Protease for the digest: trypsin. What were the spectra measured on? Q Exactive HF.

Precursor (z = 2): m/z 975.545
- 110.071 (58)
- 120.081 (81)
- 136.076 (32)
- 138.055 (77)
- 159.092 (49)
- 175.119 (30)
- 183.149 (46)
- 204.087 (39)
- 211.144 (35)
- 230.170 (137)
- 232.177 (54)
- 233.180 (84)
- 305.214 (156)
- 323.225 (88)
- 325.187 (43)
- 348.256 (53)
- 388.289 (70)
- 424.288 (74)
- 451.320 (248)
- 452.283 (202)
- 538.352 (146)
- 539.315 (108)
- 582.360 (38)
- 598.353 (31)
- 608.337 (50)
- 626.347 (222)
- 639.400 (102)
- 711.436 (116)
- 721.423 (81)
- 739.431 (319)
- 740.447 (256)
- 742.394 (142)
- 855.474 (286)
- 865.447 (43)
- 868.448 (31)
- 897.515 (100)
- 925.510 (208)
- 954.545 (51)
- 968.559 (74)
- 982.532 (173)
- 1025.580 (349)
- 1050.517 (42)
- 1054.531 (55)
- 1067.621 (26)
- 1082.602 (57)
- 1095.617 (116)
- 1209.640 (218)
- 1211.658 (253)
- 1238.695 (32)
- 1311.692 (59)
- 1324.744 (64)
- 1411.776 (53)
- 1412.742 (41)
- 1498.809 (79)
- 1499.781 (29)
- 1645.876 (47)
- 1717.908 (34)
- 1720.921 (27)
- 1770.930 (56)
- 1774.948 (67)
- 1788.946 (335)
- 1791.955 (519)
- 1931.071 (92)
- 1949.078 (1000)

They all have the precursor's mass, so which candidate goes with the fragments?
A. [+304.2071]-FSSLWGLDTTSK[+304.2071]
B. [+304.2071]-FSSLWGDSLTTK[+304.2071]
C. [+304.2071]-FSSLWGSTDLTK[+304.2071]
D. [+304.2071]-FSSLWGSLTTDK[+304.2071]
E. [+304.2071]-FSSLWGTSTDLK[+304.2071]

[+304.2071]-FSSLWGLDTTSK[+304.2071], listed as A. Match counts for b and y ions: 21 for A, 14 for B, 14 for C, 14 for D and 14 for E.

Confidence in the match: 99%
Labelled peaks: 120.081: immonium F, 159.092: immonium W, 305.214: cleaved tag, 424.288: a1, 451.320: y1, 452.283: b1, 538.352: y2, 539.315: b2, 598.353: a3, 608.337: b3-H2O, 626.347: b3, 639.400: y3, 711.436: a4, 721.423: b4-H2O, 739.431: b4, 740.447: y4, 855.474: y5, 897.515: a5, 925.510: b5, 968.559: y6, 982.532: b6, 1025.580: y7, 1067.621: a7, 1095.617: b7, 1211.658: y8, 1311.692: b9, 1324.744: y9, 1411.776: y10, 1412.742: b10, 1498.809: y11, 1499.781: b11